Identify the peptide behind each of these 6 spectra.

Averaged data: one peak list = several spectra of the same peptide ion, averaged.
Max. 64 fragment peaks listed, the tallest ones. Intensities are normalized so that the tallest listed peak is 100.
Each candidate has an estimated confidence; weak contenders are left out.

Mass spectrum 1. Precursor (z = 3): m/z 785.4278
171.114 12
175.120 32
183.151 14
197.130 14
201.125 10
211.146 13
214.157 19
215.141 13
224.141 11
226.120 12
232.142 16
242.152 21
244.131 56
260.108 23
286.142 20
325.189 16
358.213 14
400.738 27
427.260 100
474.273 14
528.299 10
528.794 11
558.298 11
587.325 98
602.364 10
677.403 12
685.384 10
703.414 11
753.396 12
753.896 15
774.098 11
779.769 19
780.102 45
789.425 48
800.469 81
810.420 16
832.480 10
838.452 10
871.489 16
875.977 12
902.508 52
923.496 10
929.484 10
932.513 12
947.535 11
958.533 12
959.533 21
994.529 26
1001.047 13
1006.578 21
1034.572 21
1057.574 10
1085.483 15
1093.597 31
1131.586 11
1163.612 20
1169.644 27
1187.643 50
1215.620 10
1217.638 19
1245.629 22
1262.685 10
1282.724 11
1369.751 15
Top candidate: Q[Gln->pyro-Glu]LLHLM[Oxidation]IHSLYSNKEIFLR
How sure: fairly high
Close rivals: Q[Gln->pyro-Glu]LLH[Oxidation]LMIHSLYSNKEIFLR (very low)
The fragments leave the site open.
From protein: Chaperone protein HtpG (htpG, P0A6Z3)
Protein positions: 15-33
Residues the ladder does not order: Q1-I7, S12-K14, E15-L18
Peak annotations, taking the likeliest candidate: y1 175.120, a2 197.130, y5 677.403, y11^2+ 685.384, y12^2+ 753.896, prec-NH3^3+ 779.769, prec-NH3^3+ isotope 780.102, y7-NH3 902.508, y8 1006.578, y9 1169.644, y10 1282.724, y11 1369.751

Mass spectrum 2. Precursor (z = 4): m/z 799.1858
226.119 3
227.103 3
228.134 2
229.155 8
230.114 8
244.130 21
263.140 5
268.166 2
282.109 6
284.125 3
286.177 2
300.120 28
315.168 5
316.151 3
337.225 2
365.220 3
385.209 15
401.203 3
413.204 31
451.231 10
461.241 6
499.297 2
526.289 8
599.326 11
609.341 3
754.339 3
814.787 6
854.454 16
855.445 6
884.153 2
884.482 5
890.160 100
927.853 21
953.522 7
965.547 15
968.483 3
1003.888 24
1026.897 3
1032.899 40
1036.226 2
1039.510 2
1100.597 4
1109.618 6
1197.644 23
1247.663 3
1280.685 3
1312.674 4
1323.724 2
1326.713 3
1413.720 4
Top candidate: PSDLIPELQGRLPIRVELQALTTSDFER
How sure: fairly high
From protein: ATP-dependent protease ATPase subunit HslU (hslU, P0A6H5)
Protein positions: 315-342
Residues the ladder does not order: P6-E7, L8-Q19, L21-T22, T23-D25, F26-R28
Peak annotations: y3^2+ 226.119, int. PE 227.103, int. ALT-H2O 268.166, b3-H2O 282.109, int. ALT 286.177, b3 300.120, int. SDL 316.151, a4 385.209, b4 413.204, y3 451.231, b5 526.289, y6 754.339, y21^3+ 814.787, y23^3+ 890.160, y24^3+ 927.853, y25^3+ 965.547, y8 968.483, y26^3+ 1003.888, y27^3+ 1032.899, y9 1039.510

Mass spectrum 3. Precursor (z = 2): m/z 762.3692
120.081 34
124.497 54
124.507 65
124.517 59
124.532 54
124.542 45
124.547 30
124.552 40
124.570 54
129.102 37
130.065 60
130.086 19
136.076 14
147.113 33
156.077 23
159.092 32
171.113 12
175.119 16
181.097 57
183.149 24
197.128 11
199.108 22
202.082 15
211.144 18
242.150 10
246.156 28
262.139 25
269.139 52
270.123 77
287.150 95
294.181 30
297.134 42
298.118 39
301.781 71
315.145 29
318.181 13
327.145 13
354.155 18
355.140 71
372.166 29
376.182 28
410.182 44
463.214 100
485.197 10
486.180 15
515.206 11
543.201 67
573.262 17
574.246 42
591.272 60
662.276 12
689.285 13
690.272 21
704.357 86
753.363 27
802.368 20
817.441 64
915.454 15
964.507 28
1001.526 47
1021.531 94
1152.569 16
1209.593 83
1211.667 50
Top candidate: QWGMGFLLQSNDK
How sure: high
From protein: Protease 3 (ptrA, P05458)
Protein positions: 811-823
Residues the ladder does not order: Q1-W2
Peak annotations: imm(F) 120.081, y1-H2O 129.102, y1-NH3 130.086, y1 147.113, imm(W) 159.092, int. SN 202.082, int. LQ 242.150, y2 262.139, a2 287.150, b2-H2O 297.134, b2-NH3 298.118, b2 315.145, int. GFL 318.181, b3-H2O 354.155, b3-NH3 355.140, b3 372.166, y3 376.182, y4 463.214, b4-H2O 485.197, b4-NH3 486.180, b5-NH3 543.201, y5-H2O 573.262, y5-NH3 574.246, y5 591.272, b6-H2O 689.285, b6-NH3 690.272, y6 704.357, prec-H2O^2+ 753.363, b7-H2O 802.368, y7 817.441, b8-H2O 915.454, y8 964.507, y9 1021.531, y10 1152.569, y11 1209.593

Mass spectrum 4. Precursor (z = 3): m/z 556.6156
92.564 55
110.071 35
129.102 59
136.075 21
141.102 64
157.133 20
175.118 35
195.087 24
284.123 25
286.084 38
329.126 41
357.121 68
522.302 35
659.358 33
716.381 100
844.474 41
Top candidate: Q[Gln->pyro-Glu]CAALAPADKGHYLAR
How sure: fairly high
From protein: Ferrichrome outer membrane transporter/phage receptor (fhuA, P06971)
Protein positions: 361-376
Residues the ladder does not order: Q1-A3, L5-D9, Y13-A15
Peak annotations: imm(H) 110.071, imm(Y) 136.075, y1 175.118, int. GH 195.087, int. PAD 284.123, b3 286.084, a4 329.126, b4 357.121, y4 522.302, y5 659.358, y6 716.381, y7 844.474

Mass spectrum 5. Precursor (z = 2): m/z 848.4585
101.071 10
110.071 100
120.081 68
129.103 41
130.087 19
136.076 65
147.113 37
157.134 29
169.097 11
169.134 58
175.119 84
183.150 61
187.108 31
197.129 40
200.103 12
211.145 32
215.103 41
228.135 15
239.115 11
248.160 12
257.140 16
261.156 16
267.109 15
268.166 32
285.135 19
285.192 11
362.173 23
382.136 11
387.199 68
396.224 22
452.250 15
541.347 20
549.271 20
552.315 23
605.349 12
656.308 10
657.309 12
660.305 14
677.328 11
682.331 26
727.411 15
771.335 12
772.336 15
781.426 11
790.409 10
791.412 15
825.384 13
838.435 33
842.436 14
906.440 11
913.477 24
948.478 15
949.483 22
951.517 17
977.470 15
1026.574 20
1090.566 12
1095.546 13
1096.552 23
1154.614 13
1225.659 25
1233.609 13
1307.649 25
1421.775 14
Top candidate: PIPVAQLADADALM[Oxidation]VR
How sure: fairly high
From protein: Erythronate-4-phosphate dehydrogenase (pdxB, P05459)
Protein positions: 29-44
Residues the ladder does not order: P1-I2, P3-Q6, A10-D11, A12-V15
Peak annotations: imm(Q) 101.071, y1 175.119, a2 183.150, b2 211.145, y5-CH4SO 541.347, y5 605.349, y7-CH4SO 727.411, y7 791.412, y8-CH4SO 842.436, y8 906.440, y9-CH4SO 913.477, y9 977.470, y10-CH4SO 1026.574, y10 1090.566, y11-CH4SO 1154.614, y12-CH4SO 1225.659, y14-CH4SO 1421.775

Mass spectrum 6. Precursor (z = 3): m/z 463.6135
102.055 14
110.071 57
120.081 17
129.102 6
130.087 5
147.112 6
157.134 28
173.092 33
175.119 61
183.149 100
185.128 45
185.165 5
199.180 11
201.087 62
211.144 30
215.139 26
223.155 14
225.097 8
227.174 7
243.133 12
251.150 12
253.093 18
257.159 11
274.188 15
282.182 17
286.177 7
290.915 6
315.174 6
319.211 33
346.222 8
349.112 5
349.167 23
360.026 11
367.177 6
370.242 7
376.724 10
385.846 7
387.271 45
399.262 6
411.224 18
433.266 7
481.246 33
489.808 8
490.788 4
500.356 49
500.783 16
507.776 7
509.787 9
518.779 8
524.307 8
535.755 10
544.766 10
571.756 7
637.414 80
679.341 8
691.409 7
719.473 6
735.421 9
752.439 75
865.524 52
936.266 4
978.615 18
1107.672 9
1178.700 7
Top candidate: PLAEIIDHIIVR
How sure: high
From protein: Iron-sulfur cluster repair protein YtfE (ytfE, P69506)
Protein positions: 71-82
Residues the ladder does not order: P1-L2
Peak annotations: imm(E) 102.055, imm(H) 110.071, int. LA-CO 157.134, int. AE-CO 173.092, y1 175.119, a2 183.149, int. LA 185.128, int. II-CO 199.180, int. AE 201.087, b2 211.144, int. EI-CO 215.139, int. HI-CO 223.155, int. DH-CO 225.097, int. II 227.174, int. EI 243.133, int. HI 251.150, int. DH 253.093, y2-NH3 257.159, y2 274.188, b3 282.182, y5^2+ 319.211, y3-NH3 370.242, y6^2+ 376.724, y3 387.271, b4 411.224, y7^2+ 433.266, y8^2+ 489.808, y4 500.356, b5 524.307, y6-NH3 735.421, y7 865.524, y8 978.615, y10 1178.700

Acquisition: The sample was prepared from Escherichia coli. Fragmentation used: HCD.